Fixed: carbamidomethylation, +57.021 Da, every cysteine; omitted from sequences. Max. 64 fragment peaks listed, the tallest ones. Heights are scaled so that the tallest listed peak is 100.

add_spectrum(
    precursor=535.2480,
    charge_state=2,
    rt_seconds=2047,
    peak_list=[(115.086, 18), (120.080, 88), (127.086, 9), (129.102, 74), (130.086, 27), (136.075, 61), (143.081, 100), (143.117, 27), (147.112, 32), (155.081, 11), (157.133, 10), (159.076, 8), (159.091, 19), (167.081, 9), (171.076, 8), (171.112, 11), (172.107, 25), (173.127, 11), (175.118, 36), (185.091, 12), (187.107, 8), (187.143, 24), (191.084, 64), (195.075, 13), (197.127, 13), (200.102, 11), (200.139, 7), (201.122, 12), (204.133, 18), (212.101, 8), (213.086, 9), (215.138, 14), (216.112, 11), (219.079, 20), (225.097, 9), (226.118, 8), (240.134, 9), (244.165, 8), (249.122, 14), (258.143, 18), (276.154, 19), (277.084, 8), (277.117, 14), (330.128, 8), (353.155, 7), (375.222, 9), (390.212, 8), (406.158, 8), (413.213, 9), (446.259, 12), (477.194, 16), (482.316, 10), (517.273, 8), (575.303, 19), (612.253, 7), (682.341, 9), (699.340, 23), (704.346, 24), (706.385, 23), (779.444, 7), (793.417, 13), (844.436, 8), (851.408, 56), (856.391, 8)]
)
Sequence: SMFEEAVEK
How sure: 99%
Elemental formula: C46H72N10O17S
Calculated mass: 1068.4798 Da
Explained intensity: 40%
Cleavages seen: 7 of 8
Taxon: Phaeodactylum tricornutum
Measured neutral mass: 1068.481 Da
Order not fixed by the main ion series: S1-M2
Ion assignments: immonium F = 120.080 | y1-H2O = 129.102 | y1-NH3 = 130.086 | y1 = 147.112 | a2 = 191.084 | b2 = 219.079 | y2-H2O = 258.143 | y2 = 276.154 | internal EEA = 330.128 | y3 = 375.222 | internal FEE = 406.158 | y4 = 446.259 | internal FEEA = 477.194 | y5 = 575.303 | y6 = 704.346 | y7 = 851.408

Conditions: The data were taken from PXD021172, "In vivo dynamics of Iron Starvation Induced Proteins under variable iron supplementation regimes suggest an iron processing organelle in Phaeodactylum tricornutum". The sample material stems from Phaeodactylum tricornutum. Sample conditions: material: cells. Digested with trypsin. Instrument = Q Exactive Plus.